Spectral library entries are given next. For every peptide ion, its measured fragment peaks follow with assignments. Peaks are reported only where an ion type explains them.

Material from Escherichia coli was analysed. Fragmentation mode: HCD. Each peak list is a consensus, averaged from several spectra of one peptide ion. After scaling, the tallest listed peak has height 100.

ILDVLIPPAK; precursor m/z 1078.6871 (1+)
86.097 9 immonium L/I
218.149 1 y2
227.175 5 b2
315.203 8 y3
326.243 2 internal VLI
342.203 6 b3
394.245 6 y4-H2O
412.255 100 y4
525.336 2 y5
526.358 5 a5
554.354 18 b5
How sure: secure

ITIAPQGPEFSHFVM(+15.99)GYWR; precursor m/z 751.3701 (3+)
101.071 12 immonium Q
102.055 13 immonium E
110.072 21 immonium H
120.081 26 immonium F
136.076 22 immonium Y
157.133 13 internal IA-CO
175.119 34 y1
185.129 15 internal IA
187.144 48 a2
197.128 35 b2-H2O
215.139 70 b2
226.119 42 internal PQ
286.176 20 internal TIA
310.213 67 b3-H2O
328.223 14 b3
399.261 12 b4
581.283 11 y4
663.385 10 b7-H2O
782.868 17 y13-CH4SO²⁺
786.354 11 y12²⁺
814.870 45 y13²⁺
827.383 12 y6
870.394 22 y14-NH3²⁺
870.884 13 y14-NH3²⁺+i
895.424 56 y15-CH4SO²⁺
927.425 100 y15²⁺
930.945 11 y16-CH4SO²⁺
931.440 13 y16-CH4SO²⁺+i
962.947 27 y16²⁺
974.457 12 y7
How sure: secure

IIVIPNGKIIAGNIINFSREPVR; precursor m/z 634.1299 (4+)
175.119 20 y1
199.181 72 a2
212.103 14 internal PN
227.176 50 b2
269.125 7 internal PNG
325.187 6 internal IPN
326.244 19 b3
371.240 8 y3
397.220 12 internal PNGK
666.714 10 y18³⁺
699.065 100 y19³⁺
701.384 23 y12²⁺
736.761 15 y20³⁺
736.903 41 y13²⁺
793.445 63 y14²⁺
849.987 61 y15²⁺
914.032 11 y16²⁺
942.546 28 y17²⁺
999.568 16 y18²⁺
1039.583 8 y19-NH3²⁺
1048.095 62 y19²⁺
How sure: secure